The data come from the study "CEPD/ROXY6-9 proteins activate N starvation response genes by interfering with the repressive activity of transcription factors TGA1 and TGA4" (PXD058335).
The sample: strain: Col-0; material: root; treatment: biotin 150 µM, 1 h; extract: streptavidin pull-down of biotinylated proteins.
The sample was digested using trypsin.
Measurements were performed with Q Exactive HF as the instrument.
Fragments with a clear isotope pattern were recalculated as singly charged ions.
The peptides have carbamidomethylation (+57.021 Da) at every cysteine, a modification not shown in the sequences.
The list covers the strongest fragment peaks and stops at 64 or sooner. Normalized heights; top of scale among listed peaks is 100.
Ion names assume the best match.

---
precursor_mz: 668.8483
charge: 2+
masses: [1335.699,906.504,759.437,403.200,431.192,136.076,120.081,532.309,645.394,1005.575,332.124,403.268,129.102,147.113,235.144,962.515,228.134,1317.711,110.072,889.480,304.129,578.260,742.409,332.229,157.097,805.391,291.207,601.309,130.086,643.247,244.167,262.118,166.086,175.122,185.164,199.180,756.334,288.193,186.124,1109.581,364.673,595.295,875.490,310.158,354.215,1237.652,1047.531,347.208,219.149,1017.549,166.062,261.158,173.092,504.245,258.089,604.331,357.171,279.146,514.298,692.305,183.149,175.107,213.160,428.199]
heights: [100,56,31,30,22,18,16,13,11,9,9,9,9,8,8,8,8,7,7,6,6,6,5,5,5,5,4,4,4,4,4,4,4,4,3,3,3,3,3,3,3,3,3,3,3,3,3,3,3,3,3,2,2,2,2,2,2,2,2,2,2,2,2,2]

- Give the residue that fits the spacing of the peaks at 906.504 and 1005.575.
  A residue mass of 99.068, that of valine (V), matches the observed gap of 99.071.

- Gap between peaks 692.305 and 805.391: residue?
  The difference is 113.086, which corresponds to leucine or isoleucine (L/I), residue mass 113.084.

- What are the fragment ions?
  immonium F 120.08; y1-H2O 129.10; y1-NH3 130.09; immonium Y 136.08; y1 147.11; GK internal 186.12; NI internal 228.13; FN internal 262.12; a3 304.13; b3 332.12; y3 332.23; a4 403.20; y4 403.27; b4 431.19; FNIE internal 504.25; y5-H2O 514.30; y5 532.31; b5 578.26; y11-H2O++ 604.33; y6 645.39; b6 692.31; y7-NH3 742.41; y7 759.44; b7 805.39; y8-NH3 889.48; y8 906.50; y9 1005.58

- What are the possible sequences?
  (pyro)-QGYVFNIEAGKK (99%)

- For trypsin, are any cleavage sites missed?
  1 missed, following K11.

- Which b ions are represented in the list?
  b3, b4, b5, b6 and b7.

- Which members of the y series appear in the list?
  y1, y3, y4, y5, y6, y7, y8 and y9.

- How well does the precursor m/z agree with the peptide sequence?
  Calculated m/z: 668.8484; error: -0.2 ppm.